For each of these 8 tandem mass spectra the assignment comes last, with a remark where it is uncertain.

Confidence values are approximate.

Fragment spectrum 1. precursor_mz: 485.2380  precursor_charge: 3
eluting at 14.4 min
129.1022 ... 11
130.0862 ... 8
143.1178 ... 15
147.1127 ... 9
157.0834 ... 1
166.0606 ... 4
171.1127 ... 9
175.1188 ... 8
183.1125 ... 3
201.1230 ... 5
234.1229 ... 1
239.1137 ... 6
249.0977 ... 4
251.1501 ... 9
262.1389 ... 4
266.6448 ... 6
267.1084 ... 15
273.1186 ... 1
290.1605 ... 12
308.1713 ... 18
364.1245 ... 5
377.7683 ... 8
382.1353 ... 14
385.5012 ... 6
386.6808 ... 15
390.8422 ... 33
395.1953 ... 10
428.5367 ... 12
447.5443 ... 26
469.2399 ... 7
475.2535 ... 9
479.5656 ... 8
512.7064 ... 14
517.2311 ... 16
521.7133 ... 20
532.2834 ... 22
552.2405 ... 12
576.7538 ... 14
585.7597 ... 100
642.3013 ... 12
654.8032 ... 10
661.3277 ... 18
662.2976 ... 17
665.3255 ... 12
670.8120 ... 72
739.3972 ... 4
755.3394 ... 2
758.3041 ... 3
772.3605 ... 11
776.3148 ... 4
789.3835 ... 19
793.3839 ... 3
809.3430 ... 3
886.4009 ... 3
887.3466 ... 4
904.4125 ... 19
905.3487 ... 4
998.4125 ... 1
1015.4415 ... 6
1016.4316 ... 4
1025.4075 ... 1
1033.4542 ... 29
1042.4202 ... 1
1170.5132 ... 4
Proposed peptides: {"LGIHEDQENRDK": "near certain"}
Intensity explained: 80%
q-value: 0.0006
Protein: Heat shock protein 90 (SS50377_11929, V6LTH4)
Residues the ladder does not order: N9-R10
Peaks accounted for:
mz,ion
129.1022,y1-H2O
130.0862,y1-NH3
143.1178,a2
147.1127,y1
171.1127,b2
239.1137,HE-CO internal
249.0977,HE-H2O internal
251.1501,IH internal
262.1389,y2
266.6448,y4++
267.1084,HE internal
308.1713,GIH internal
364.1245,HED-H2O internal
382.1353,HED internal
386.6808,y6-NH3++
390.8422,y9+++
395.1953,y6++
428.5367,y10+++
447.5443,y11+++
479.5656,precursor-NH3+++
517.2311,y8++
532.2834,y4
576.7538,y9-H2O++
585.7597,y9++
642.3013,y10++
661.3277,y5
662.2976,y11-NH3++
665.3255,b6
670.8120,y11++
772.3605,y6-NH3
789.3835,y6
793.3839,b7
886.4009,y7-H2O
904.4125,y7
1015.4415,y8-H2O
1016.4316,y8-NH3
1033.4542,y8
1170.5132,y9

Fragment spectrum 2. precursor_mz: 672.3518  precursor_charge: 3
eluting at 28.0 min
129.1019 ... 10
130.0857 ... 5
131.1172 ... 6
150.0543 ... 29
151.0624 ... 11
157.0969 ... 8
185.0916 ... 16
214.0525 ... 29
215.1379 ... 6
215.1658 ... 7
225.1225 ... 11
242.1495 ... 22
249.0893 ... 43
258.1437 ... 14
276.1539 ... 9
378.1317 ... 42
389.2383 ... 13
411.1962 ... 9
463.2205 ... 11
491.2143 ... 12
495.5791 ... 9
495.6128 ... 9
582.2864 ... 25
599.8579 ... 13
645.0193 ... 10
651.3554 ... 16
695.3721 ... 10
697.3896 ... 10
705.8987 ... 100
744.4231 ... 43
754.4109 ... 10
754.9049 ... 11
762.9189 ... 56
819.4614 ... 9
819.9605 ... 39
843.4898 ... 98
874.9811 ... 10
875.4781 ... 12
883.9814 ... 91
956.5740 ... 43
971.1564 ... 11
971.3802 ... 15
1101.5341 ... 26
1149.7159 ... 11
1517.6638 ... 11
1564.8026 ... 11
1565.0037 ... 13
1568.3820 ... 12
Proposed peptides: {"TM(+15.99)EINPDNKIVQNLLEK": "near certain"}
Intensity explained: 64%
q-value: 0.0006
Protein: Heat shock protein 90 (SS50377_11929, V6LTH4)
Residues the ladder does not order: T1-M2, P6-D7, N8-K9, Q12-L14, E16-K17
Peaks accounted for:
mz,ion
129.1019,y1-H2O
130.0857,y1-NH3
185.0916,b2-CH4SO
249.0893,b2
258.1437,y2-H2O
276.1539,y2
378.1317,b3
389.2383,y3
463.2205,a4
491.2143,b4
599.8579,y10++
697.3896,y12-NH3++
705.8987,y12++
744.4231,y6
754.4109,y13-NH3++
762.9189,y13++
819.4614,y14++
843.4898,y7
874.9811,y15-H2O++
875.4781,y15-H2O++ isotope
883.9814,y15++
956.5740,y8

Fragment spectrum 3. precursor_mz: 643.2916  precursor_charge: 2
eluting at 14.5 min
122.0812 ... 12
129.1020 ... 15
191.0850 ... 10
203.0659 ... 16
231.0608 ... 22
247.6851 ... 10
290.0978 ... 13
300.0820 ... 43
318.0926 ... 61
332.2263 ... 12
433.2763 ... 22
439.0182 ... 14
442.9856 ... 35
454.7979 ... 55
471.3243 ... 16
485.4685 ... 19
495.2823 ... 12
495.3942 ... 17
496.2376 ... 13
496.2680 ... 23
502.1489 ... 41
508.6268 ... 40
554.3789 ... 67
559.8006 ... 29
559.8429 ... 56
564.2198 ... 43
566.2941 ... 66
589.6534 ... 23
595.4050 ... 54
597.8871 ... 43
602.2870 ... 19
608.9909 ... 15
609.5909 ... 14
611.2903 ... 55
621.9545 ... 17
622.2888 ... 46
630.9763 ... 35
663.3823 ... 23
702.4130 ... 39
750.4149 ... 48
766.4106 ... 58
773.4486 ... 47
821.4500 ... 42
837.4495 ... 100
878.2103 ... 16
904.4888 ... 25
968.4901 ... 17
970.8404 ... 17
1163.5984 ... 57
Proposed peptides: {"DDSM(+15.99)ASVMTGKK": "likely", "DDSMASVM(+15.99)TGKK": "long shot"}
Protein: Heat shock protein 90 (SS50377_11929, V6LTH4)
Peaks accounted for, taking the likeliest candidate:
mz,ion
129.1020,y1-H2O
203.0659,a2
231.0608,b2
290.0978,a3
300.0820,b3-H2O
318.0926,b3
332.2263,y3
433.2763,y4
611.2903,precursor-CH4SO++
663.3823,y6
750.4149,y7
821.4500,y8
904.4888,y9-CH4SO
968.4901,y9

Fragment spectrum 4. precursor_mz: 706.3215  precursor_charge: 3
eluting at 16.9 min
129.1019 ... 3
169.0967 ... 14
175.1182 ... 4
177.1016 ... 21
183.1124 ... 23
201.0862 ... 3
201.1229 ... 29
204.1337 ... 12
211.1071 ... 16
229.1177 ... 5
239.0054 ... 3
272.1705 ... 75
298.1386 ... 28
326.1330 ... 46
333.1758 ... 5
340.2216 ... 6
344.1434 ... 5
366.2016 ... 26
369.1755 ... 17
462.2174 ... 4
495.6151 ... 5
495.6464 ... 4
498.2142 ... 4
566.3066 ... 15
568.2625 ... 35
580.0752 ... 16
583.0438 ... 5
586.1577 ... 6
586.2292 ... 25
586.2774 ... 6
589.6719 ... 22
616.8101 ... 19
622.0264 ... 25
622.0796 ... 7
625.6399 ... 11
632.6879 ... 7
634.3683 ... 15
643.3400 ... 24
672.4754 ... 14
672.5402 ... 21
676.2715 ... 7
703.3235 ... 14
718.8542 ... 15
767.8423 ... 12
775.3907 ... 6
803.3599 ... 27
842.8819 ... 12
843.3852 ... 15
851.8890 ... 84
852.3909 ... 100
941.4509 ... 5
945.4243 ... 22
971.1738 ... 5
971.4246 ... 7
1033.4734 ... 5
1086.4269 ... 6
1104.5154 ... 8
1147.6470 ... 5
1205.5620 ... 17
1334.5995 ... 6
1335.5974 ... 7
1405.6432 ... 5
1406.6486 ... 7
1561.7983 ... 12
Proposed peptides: {"EVDAPAEAETAEENKAEEGK": "near certain"}
Intensity explained: 50%
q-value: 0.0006
Protein: Heat shock protein 90 (SS50377_11929, V6LTH4)
Residues the ladder does not order: E1-V2, N14-A16, G19-K20
Peaks accounted for:
mz,ion
129.1019,y1-H2O
201.1229,a2
204.1337,y2
211.1071,b2-H2O
229.1177,b2
298.1386,PAE internal
326.1330,b3-H2O
333.1758,y3
344.1434,b3
369.1755,APAE internal
462.2174,y4
498.2142,PAEAE internal
643.3400,y6-H2O
703.3235,y13++
767.8423,y14++
775.3907,y7
803.3599,y15++
842.8819,y16-H2O++
843.3852,y16-H2O++ isotope
851.8890,y16++
852.3909,y16++ isotope
1033.4734,y9
1104.5154,y10
1205.5620,y11
1334.5995,y12
1335.5974,y12 isotope
1405.6432,y13
1406.6486,y13 isotope

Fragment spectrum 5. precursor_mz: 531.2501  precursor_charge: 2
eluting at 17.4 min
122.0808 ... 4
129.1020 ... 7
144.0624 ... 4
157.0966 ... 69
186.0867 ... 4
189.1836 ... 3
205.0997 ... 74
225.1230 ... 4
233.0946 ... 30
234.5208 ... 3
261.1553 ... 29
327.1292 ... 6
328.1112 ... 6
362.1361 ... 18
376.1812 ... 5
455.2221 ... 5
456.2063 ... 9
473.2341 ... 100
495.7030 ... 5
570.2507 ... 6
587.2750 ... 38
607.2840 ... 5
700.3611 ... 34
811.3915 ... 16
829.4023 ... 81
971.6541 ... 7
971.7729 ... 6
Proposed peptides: {"TMEINPDNK": "near certain"}
Intensity explained: 79%
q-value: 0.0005
Protein: Heat shock protein 90 (SS50377_11929, V6LTH4)
Residues the ladder does not order: T1-M2, N8-K9
Peaks accounted for:
mz,ion
129.1020,y1-H2O
205.0997,a2
233.0946,b2
261.1553,y2
327.1292,NPD internal
362.1361,b3
376.1812,y3
455.2221,y4-H2O
456.2063,y4-NH3
473.2341,y4
570.2507,y5-NH3
587.2750,y5
700.3611,y6
811.3915,y7-H2O
829.4023,y7

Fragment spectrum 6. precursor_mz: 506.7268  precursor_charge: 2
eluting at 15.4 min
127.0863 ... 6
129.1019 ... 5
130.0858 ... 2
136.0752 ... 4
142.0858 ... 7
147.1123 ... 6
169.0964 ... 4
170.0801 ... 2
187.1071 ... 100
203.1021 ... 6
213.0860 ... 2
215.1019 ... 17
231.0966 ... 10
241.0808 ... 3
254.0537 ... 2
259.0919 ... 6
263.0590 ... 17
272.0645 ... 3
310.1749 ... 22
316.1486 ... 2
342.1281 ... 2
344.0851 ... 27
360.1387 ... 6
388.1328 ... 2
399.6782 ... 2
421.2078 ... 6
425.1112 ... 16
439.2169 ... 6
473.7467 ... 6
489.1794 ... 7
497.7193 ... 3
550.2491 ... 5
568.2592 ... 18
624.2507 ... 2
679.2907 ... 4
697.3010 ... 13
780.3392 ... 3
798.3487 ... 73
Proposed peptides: {"DVTEEEYK": "near certain"}
Intensity explained: 79%
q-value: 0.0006
Protein: Heat shock protein 90 (SS50377_11929, V6LTH4)
Residues the ladder does not order: D1-V2
Peaks accounted for:
mz,ion
129.1019,y1-H2O
130.0858,y1-NH3
136.0752,imm. Y
147.1123,y1
187.1071,a2
203.1021,TE-CO internal
213.0860,TE-H2O internal
215.1019,b2
231.0966,TE internal
241.0808,EE-H2O internal
259.0919,EE internal
310.1749,y2
316.1486,b3
342.1281,TEE-H2O internal
360.1387,TEE internal
388.1328,EEE internal
399.6782,y6++
421.2078,y3-H2O
439.2169,y3
489.1794,TEEE internal
497.7193,precursor-H2O++
550.2491,y4-H2O
568.2592,y4
679.2907,y5-H2O
697.3010,y5
780.3392,y6-H2O
798.3487,y6

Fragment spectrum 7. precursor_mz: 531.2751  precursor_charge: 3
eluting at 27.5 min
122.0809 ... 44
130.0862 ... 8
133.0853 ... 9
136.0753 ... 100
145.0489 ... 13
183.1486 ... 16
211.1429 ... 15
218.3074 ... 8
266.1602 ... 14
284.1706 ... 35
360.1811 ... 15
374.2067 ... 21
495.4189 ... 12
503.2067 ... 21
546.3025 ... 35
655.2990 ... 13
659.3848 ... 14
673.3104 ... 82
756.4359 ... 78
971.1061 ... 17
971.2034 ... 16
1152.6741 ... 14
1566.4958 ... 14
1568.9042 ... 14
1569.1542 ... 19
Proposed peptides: {"HSMFIGYPIYVHK": "near certain"}
Intensity explained: 70%
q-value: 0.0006
Protein: Heat shock protein 90 (SS50377_11929, V6LTH4)
Residues the ladder does not order: H1-F4, I5-G6, Y10-V11, H12-K13
Peaks accounted for:
mz,ion
130.0862,y1-NH3
136.0753,imm. Y
183.1486,PI-CO internal
211.1429,PI internal
266.1602,y2-H2O
284.1706,y2
374.2067,YPI internal
503.2067,b4
546.3025,y4
655.2990,b6-H2O
659.3848,y5
673.3104,b6
756.4359,y6

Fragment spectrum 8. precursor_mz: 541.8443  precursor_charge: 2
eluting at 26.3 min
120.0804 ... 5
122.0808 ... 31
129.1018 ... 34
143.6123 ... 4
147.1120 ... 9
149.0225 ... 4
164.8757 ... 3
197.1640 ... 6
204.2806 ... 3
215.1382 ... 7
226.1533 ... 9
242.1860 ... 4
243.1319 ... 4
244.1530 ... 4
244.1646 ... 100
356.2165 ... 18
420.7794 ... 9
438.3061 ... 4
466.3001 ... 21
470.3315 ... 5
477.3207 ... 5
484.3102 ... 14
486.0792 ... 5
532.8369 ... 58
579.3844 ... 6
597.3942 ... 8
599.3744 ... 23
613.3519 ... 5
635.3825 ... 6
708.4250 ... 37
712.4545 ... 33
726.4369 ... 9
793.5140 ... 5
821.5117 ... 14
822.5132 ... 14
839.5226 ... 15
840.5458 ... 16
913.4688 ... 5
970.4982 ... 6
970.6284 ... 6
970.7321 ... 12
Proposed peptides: {"ELKIEIIPK": "near certain"}
Intensity explained: 79%
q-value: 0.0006
Protein: Heat shock protein 90 (SS50377_11929, V6LTH4)
Residues the ladder does not order: none
Peaks accounted for:
mz,ion
129.1018,y1-H2O
147.1120,y1
215.1382,a2
226.1533,y2-H2O
242.1860,LK internal
243.1319,b2
244.1646,y2
356.2165,IEI internal
420.7794,y7++
466.3001,b4-H2O
470.3315,y4
477.3207,y8++
484.3102,b4
532.8369,precursor-H2O++
599.3744,y5
613.3519,b5
708.4250,b6-H2O
712.4545,y6
726.4369,b6
821.5117,b7-H2O
822.5132,b7-H2O isotope
839.5226,b7
840.5458,y7

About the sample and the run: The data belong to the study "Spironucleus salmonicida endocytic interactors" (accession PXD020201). The material is from Spironucleus salmonicida. Native anti-HA co-immunoprecipitation from wild-type and HA-CHC transgenic S. salmonicida trophozoites without cross-linking; SDS-PAGE, Instant blue staining, in-gel trypsin digestion; label-free LC-MS/MS on Orbitrap Fusion Lumos; Scaffold spectral-count filtering. Peptides were generated by digestion with trypsin. The measurements were made on Orbitrap Fusion Lumos.